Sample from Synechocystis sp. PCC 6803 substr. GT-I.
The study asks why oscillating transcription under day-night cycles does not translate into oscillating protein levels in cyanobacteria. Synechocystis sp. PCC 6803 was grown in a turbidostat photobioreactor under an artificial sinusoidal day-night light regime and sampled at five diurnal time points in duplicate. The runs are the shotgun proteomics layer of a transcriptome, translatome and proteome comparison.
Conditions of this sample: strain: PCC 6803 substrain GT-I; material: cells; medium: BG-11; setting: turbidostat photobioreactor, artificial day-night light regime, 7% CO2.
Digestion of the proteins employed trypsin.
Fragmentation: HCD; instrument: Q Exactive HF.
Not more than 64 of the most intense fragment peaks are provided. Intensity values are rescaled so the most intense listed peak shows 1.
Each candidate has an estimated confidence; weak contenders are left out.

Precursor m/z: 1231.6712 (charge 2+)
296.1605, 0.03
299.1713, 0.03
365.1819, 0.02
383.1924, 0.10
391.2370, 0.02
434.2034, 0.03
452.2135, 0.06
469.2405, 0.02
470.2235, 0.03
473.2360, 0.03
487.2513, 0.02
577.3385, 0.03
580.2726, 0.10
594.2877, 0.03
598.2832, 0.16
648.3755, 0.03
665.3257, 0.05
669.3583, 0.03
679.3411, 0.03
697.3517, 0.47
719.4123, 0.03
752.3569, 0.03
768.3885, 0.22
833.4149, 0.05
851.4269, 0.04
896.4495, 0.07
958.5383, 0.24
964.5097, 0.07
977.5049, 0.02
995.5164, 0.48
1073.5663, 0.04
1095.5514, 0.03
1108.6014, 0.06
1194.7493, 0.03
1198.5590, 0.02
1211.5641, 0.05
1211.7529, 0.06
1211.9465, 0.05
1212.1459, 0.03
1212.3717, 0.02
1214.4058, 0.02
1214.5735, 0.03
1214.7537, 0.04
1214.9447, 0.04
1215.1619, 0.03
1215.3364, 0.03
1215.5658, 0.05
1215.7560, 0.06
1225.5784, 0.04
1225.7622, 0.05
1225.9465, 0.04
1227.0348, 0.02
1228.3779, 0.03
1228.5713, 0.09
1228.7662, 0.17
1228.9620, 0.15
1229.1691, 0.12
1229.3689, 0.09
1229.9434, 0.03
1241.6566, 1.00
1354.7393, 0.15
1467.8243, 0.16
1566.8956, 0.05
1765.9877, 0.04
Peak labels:
- 391.2370: y3
- 577.3385: y5
- 648.3755: y6
- 719.4123: y7
- 958.5383: y10
- 1073.5663: y11
- 1241.6566: y13
- 1354.7393: y14
- 1467.8243: y15
- 1566.8956: y16
- 1765.9877: y18
- 296.1605: b3
- 383.1924: b4
- 470.2235: b5
- 598.2832: b6
- 697.3517: b7
- 768.3885: b8
- 896.4495: b9
- 995.5164: b10
- 1108.6014: b11
- 669.3583: y14-17^2
- 365.1819: b4-18
- 452.2135: b5-18
- 580.2726: b6-18
- 679.3411: b7-18
- 977.5049: b10-18
- 299.1713: int. QVA
- 469.2405: int. PAAAAS
Rank 1: [Gln->pyro-Glu]-QLASSQVAQVLIPADPAAAASVLMK (prob. 0.99)
Mods: cyclisation to pyroglutamate on the N-terminus
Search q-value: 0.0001
Protein's organism: Synechocystis sp.